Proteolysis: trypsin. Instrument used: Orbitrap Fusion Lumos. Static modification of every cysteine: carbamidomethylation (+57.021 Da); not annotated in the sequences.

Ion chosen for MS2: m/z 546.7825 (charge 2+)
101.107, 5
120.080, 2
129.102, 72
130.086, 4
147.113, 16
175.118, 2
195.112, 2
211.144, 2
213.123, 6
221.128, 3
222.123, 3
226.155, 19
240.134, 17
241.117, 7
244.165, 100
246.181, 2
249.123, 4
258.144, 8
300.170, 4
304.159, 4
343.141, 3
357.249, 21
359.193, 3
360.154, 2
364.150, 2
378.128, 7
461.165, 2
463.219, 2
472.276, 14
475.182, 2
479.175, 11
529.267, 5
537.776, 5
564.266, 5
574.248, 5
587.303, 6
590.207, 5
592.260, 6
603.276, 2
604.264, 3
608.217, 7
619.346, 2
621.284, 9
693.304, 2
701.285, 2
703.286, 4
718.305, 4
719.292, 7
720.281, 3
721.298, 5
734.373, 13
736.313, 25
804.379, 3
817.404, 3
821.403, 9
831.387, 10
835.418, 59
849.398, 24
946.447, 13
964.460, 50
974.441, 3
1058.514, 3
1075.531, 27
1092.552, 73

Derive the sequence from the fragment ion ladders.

Converting the precursor at m/z 546.7825 (2+) to neutral mass gives 1091.550 Da.

y series, C-terminal end first, starting from the mass of water plus a proton (19.018):
y1 147.113: +128.095 = K
y2 244.165: +97.052 = P
y3 357.249: +113.084 = L/I
y4 472.276: +115.027 = D
y5 587.303: +115.027 = D
y6 734.373: +147.070 = F
y7 835.418: +101.045 = T
y8 964.460: +129.042 = E
Taking the last y ion from MH+ leaves 128.10 = K

b ions: N-terminus first, starting mass one proton (1.007):
b2 258.144: +257.137 = a gap that could be E + K, or R + T
b3 359.193: +101.049 = T
b5 621.284: +262.091 = a gap that could be D + F, or M + M
b6 736.313: +115.029 = D
b7 849.398: +113.085 = L/I
b8 946.447: +97.049 = P
Mass difference, last b ion to MH+ minus H2O: 128.10 = K

The peptide KETFDDLPK is the match, with a theoretical mass of 1091.550 Da. Caveat: nothing in these steps tells L from I.

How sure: 99%
Assigned peaks:
a1 101.107
immonium F 120.080
y1-18 129.102
y1-17 130.086
y1 147.113
internal LP 211.144
internal TF-28 221.128
y2-18 226.155
b2-18 240.134
b2-17 241.117
y2 244.165
internal TF 249.123
b2 258.144
y3 357.249
b3 359.193
internal TFD 364.150
internal FDD 378.128
y4 472.276
internal TFDD 479.175
p-18^2+ 537.776
y5 587.303
b5-18 603.276
b5-17 604.264
b5 621.284
b6-18 718.305
b6-17 719.292
y6 734.373
b6 736.313
y7-18 817.404
a7 821.403
b7-18 831.387
y7 835.418
b7 849.398
b8 946.447
y8 964.460
p 1092.552